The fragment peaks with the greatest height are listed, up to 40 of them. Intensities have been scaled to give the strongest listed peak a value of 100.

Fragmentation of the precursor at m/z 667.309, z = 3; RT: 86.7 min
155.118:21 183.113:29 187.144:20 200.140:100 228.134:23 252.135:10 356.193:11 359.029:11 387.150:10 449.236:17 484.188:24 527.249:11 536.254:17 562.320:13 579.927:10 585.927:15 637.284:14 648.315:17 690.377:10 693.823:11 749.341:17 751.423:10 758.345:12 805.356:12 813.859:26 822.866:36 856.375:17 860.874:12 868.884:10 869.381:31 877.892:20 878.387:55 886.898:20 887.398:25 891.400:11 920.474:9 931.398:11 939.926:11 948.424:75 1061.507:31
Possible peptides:
#1 NLQEEISDLTEQLGSTGK with a calcium ion in place of two protons (+37.947 Da) (unlocalised) - 90%
Protein match: Myosin-7 (Myh7, Q91Z83); Protein positions: 1504-1521; Precursor neutral mass: 1998.905 Da
Identified fragments: y5 (449.24) | y6 (562.32) | y7 (690.38) | y9 (920.47) | y12++ (637.28) | y13++ (693.82) | y14++ (758.35) | y15++ (822.87) | y16++ (886.90) | b2 (228.13) | b3 (356.19) | y14-H2O++ (749.34) | y15-H2O++ (813.86) | y16-H2O++ (877.89) | y16-NH3++ (878.39) | a2 (200.14) | int(QEE) (387.15) | y16++ M+1 (887.40)

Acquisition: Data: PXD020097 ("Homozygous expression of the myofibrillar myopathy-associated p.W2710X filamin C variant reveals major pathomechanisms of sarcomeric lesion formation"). Sample organism: Mus musculus. The sample: material: soleus muscle fiber sarcoplasm, laser-microdissected; extract: tryptic digest. Proteins were proteolysed with trypsin. Data acquired on Q Exactive.